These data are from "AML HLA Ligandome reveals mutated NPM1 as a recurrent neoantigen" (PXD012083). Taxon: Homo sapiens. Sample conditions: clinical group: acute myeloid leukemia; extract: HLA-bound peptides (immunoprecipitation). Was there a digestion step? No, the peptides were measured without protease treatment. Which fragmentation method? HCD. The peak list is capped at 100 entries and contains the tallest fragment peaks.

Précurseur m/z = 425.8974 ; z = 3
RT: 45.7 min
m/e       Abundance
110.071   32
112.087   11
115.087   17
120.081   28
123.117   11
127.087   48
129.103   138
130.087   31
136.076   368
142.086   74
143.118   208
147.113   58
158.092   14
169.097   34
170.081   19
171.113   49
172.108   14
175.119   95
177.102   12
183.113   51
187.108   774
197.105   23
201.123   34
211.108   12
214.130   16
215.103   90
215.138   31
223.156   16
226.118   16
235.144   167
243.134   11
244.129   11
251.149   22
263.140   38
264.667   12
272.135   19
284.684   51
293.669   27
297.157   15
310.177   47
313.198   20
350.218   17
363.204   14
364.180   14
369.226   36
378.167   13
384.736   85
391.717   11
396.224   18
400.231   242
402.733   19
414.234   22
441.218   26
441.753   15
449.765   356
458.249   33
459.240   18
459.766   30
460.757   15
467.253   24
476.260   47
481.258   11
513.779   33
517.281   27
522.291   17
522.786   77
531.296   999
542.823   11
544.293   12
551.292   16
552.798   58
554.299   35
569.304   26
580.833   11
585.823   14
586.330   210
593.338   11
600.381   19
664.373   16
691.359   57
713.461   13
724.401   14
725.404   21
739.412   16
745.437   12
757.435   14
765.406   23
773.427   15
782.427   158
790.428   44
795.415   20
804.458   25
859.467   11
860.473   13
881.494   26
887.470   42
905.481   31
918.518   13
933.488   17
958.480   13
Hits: {"DVYVGRPSLNR": "99%"}
Molecular formula: C55H90N18O17 | Calculated monoisotopic mass: 1274.6731 Da | Share of listed intensity explained: 66% | Bond coverage: 6 of 10 | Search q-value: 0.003 | Stretches of unproven order: G5-R6, P7-N10
Marked peaks:
y(9)^2+ 531.30
a(2) 187.11
imm. Y 136.08
y(8)^2+ 449.77
y(7)^2+ 400.23
y(5) 586.33
int(VY-28) 235.14
y(7)-17 782.43
y(1) 175.12
b(2) 215.10
y(9)-17^2+ 522.79
int(SL-18) 183.11
int(YVGR) 476.26
int(VY) 263.14
int(SL) 201.12
y(5)^2+ 293.67
y(5)-17 569.30
y(8)-17 881.49
y(6)-17 725.40
int(VGR) 313.20
y(2)-17 272.14
y(9)-18^2+ 522.29
b(10)^2+ 551.29
int(GR) 214.13
y(6)-17^2+ 363.20
y(1)-17 158.09
b(3) 378.17
y(7)-17^2+ 391.72
y(10)^2+ 580.83
imm. R-17 112.09